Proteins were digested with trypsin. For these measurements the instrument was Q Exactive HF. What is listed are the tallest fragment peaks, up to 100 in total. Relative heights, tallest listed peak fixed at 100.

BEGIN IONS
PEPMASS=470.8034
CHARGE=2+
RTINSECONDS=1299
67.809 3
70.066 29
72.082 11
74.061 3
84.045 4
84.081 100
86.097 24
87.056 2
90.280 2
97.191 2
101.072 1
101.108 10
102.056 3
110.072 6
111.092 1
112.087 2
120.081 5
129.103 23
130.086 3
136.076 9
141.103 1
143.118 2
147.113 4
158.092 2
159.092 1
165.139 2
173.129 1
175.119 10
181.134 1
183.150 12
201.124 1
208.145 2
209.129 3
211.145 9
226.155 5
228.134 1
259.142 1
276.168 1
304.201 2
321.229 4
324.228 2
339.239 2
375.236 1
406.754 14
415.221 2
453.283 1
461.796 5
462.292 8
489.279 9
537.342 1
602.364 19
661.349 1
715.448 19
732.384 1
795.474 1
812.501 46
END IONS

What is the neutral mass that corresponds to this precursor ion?
939.592 Da. Working: subtract the proton mass 1.00728 from the m/z, then multiply by 2.

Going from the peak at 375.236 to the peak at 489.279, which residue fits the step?
Difference 114.043, in line with asparagine (N) (residue mass 114.043).

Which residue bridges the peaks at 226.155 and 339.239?
Gap 113.084: leucine or isoleucine (L/I), residue mass 113.084.

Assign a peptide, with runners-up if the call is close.
KPLLNVTR (confidence 99%)

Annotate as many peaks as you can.
immonium K-NH3 84.081; y_7 812.501; immonium P 70.066; immonium L/I 86.097; y_5 602.364; y_6 715.448; y_7²⁺ 406.754; int PL-CO 183.150; immonium V 72.082; y_1 175.119; a_1 101.108; int PL 211.145; y_4 489.279; parent-NH3²⁺ 462.292; parent-H2O²⁺ 461.796; b_2 226.155; b_3-H2O 321.229; b_2-NH3 209.129; immonium T 74.061; b_3 339.239; immonium N 87.056; y_1-NH3 158.092; int PLL 324.228; b_2-H2O 208.145; immonium R-NH3 112.087; y_3 375.236; y_2 276.168; y_2-NH3 259.142; int VT-CO 173.129; int PLLNV 537.342; int VT 201.124; y_7-NH3 795.474; int LN 228.134

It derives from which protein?
Myosin heavy chain isoform L (Mhc, A0A1B1NJ80, Locusta migratoria), residues 844 to 851 (not unique: other genes encoding it, 1).

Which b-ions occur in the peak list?
b2 and b3.